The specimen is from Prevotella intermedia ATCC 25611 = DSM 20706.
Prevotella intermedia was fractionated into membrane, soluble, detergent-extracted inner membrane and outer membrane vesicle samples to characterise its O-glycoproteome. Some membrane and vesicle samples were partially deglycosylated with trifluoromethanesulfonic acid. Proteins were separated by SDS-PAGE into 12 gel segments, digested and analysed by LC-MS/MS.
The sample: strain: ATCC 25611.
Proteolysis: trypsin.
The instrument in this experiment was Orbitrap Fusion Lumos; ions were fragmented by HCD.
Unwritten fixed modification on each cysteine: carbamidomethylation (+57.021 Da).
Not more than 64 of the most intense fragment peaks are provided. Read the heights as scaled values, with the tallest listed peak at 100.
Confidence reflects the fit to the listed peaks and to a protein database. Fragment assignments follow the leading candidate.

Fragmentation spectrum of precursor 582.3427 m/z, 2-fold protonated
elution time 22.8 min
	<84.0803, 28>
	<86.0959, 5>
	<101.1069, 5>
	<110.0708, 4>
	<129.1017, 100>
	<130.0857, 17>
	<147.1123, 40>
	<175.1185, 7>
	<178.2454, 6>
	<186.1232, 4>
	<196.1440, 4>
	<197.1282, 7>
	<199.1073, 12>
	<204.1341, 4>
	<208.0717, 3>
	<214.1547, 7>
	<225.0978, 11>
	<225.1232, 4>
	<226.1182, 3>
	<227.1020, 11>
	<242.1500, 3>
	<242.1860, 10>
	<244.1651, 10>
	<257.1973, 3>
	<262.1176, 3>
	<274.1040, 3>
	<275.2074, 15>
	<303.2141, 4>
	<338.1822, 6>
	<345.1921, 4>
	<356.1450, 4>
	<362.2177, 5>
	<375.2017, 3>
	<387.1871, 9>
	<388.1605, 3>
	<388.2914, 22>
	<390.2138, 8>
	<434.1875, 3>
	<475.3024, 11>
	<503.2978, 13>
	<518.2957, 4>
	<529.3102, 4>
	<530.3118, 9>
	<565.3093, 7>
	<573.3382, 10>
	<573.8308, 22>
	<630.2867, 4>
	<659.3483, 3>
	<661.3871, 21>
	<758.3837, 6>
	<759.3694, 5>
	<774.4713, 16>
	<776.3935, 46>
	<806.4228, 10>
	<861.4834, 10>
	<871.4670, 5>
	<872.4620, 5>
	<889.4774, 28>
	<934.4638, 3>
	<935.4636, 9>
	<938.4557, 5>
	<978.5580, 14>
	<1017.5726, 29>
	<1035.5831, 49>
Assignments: 147.1123 [y1+ +K]; 275.2074 [y2+ +K]; 388.2914 [y3+ +L]; 661.3871 [y6+ +GTD]; 774.4713 [y7+ +I]; 978.5580 [y9+ +GF]; 1035.5831 [y10+ +G]; 518.2957 [y10++]; 186.1232 [b2+ +KG]; 390.2138 [b4+ +GF]; 503.2978 [b5+ +I]; 776.3935 [b8+ +GTD]; 889.4774 [b9+ +L]; 1017.5726 [b10+ +K]; 129.1017 [y1-H2O+]; 130.0857 [y1-NH3+]; 257.1973 [y2-H2O+]; 226.1182 [b3-NH3+]; 758.3837 [b8-H2O+]; 759.3694 [b8-NH3+]; 871.4670 [b9-H2O+]; 101.1069 [a1+]; 362.2177 [a4+]; 475.3024 [a5+]; 861.4834 [a9+]; 573.3382 [prec-H2O++]; 573.8308 [prec-NH3++]; 242.1860 [int. LK]; 262.1176 [int. GGF]; 274.1040 [int. GTD]; 375.2017 [int. GGFI]; 387.1871 [int. IGTD]; 84.0803 [Imm-K-NH3]; 86.0959 [Imm-L/I]
Ranked matches:
1. KGGFIGTDLKK 99%
Formula: C53H90N14O15; Theoretical neutral mass: 1162.6710 Da; Error: -0.1 ppm; Intensity explained: 77%; Bond coverage: 7 of 10; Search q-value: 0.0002